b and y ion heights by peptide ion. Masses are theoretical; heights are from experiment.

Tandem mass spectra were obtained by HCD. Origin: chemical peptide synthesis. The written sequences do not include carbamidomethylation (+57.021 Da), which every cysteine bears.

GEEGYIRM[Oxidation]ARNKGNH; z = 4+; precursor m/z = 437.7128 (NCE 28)
156.077 11 y1
187.071 19 b2
270.120 1 y2
316.114 1 b3
327.141 1 y3
367.189 1 y9^3+
398.712 1 y7^2+
404.884 6 y10^3+
459.239 3 y11^3+
478.246 38 y12^3+
521.260 100 y13^3+
531.591 1 b14^3+
564.274 2 y14^3+

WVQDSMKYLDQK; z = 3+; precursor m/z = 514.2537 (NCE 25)
147.113 6 y1
252.145 1 y4^2+
275.171 48 y2
286.155 24 b2
333.676 3 y5^2+
390.198 8 y3
397.724 4 y6^2+
414.214 3 b3
463.244 2 y7^2+
503.282 8 y4
506.760 16 y8^2+
519.739 1 b8^2+
529.241 2 b4
564.274 15 y9^2+
576.281 1 b9^2+
616.273 2 b5
628.303 100 y10^2+
633.795 10 b10^2+
666.346 14 y5
677.837 77 y11^2+
697.824 1 b11^2+
747.313 1 b6
794.441 3 y6
875.408 1 b7
925.481 1 y7
1012.513 2 y8
1038.471 1 b8
1127.540 2 y9
1266.582 1 b10

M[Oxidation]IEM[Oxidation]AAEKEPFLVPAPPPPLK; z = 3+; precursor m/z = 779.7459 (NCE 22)
261.127 2 b2
324.708 8 y6^2+
408.753 43 y8^2+
458.287 6 y9^2+
533.233 2 b9^2+
551.355 1 y5
648.408 19 y6
655.294 10 b11^2+
679.279 2 b6
711.836 46 b12^2+
719.445 1 y7
761.370 75 b13^2+
808.322 2 b7
816.498 100 y8
865.498 1 y16^2+
915.566 7 y9
974.534 1 y18^2+
1028.650 1 y10
1039.056 7 y19^2+
1065.459 5 b9
1272.771 2 y12
1422.664 4 b12
1521.733 14 b13